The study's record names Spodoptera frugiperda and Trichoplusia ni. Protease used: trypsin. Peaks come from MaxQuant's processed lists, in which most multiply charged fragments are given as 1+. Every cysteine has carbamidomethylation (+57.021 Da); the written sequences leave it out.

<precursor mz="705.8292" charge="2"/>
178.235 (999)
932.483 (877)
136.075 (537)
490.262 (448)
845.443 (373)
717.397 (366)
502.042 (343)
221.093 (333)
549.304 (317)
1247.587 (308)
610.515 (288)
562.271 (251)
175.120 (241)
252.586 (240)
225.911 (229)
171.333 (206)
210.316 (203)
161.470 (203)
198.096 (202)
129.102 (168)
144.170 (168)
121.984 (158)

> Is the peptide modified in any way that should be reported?
None to report.

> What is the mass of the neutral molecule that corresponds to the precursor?
1409.644 Da = 2 × (m/z − 1.00728).

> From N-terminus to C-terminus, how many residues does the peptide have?
Residues: 12.

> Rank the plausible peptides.
YGEESQQVSLDR - 0.99

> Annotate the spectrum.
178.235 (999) ?
932.483 (877) y8
136.075 (537) immonium Y
490.262 (448) y4
845.443 (373) y7
717.397 (366) y6
502.042 (343) ?
221.093 (333) b2
549.304 (317) ?
1247.587 (308) y11
610.515 (288) ?
562.271 (251) ?
175.120 (241) y1
252.586 (240) ?
225.911 (229) ?
171.333 (206) ?
210.316 (203) ?
161.470 (203) ?
198.096 (202) ?
129.102 (168) ?
144.170 (168) ?
121.984 (158) ?

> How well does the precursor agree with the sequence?
Against the calculated m/z of 705.8284, the error is +1.1 ppm.